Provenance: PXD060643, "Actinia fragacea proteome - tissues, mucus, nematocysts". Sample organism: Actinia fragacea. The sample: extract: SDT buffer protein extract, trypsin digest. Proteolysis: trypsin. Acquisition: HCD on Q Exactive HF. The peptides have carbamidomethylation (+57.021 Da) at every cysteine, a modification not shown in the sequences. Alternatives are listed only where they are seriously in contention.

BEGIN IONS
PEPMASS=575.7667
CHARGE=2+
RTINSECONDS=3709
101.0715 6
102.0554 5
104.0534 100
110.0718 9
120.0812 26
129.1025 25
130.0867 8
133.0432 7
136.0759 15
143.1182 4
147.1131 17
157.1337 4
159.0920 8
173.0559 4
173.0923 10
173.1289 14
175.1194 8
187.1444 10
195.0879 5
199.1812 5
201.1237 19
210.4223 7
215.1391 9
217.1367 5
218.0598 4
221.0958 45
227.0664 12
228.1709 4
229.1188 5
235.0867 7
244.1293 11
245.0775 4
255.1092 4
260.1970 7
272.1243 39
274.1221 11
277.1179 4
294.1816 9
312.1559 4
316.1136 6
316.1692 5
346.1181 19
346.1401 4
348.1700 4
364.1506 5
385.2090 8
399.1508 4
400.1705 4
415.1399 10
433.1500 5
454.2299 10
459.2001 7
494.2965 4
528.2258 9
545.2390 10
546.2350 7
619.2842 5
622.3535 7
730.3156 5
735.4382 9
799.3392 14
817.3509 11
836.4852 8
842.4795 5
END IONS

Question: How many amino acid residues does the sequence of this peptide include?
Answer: The peptide has 11 residues.

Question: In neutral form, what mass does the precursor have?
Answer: 1149.519 Da, calculated as (m/z − 1.00728) × 2.

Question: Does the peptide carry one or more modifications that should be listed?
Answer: Modifications to report: none.

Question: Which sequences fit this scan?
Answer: DGVLCGQSLMA
Match probability: 99%

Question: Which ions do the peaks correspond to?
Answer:
104.0534	imm. M
221.0958	y2
272.1243	b3
346.1181	internal CGQ
799.3392	b8-H2O
817.3509	b8
244.1293	a3
545.2390	b5
385.2090	b4
459.2001	internal LCGQ
133.0432	imm. C(cam)
101.0715	imm. Q
730.3156	b7
316.1692	y3-H2O
433.1500	internal CGQS
173.0559	b2

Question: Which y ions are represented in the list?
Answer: y2.

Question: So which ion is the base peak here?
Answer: Identity of m/z 104.0534: imm. M - the immonium ion of methionine.

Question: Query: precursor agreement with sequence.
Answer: Theoretical m/z 575.7652; mass error +2.6 ppm.

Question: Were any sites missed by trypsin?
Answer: No missed cleavages.